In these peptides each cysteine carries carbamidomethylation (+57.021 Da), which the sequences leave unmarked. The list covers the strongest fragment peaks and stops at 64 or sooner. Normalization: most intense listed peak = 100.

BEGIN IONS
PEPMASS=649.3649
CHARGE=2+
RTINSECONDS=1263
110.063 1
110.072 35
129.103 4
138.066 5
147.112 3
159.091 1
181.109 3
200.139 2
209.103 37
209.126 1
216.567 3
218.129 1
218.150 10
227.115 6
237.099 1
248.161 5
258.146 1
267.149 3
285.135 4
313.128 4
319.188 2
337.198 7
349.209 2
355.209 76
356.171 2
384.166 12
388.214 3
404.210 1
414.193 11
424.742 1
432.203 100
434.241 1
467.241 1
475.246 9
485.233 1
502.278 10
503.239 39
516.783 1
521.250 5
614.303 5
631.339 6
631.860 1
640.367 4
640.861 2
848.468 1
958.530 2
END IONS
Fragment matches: y1+ +K = 147.112 | y2+ +T = 248.161 | y3+ +T = 349.209 | b3+ +SGL = 258.146 | b8+ = 848.468 | b8++ = 424.742 | y1-H2O+ = 129.103 | b10-H2O++ = 516.783 | precursor-H2O++ = 640.367 | precursor-NH3++ = 640.861 | imm. H = 110.072
First choice: SGLTVRPHTTTK
Certainty: 90%
Modifications: none; Calculated monoisotopic mass: 1296.7150 Da; Intensity explained: 14%; Bond coverage: 5 of 11; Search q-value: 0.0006; From protein: glutathione-disulfide reductase (GSR, D7G8E2); Location: 77-88; Species: Ectocarpus siliculosus

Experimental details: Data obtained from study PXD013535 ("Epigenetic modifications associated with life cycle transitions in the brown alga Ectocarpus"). Sample organism: Ectocarpus siliculosus. Recorded for this sample: strain: Ec32; material: histones from isolated nuclei; extract: acid-extracted histones, SDS-PAGE gel band, protease digest. Proteins were proteolysed with trypsin. Instrument and fragmentation method: Q Exactive HF-X, HCD.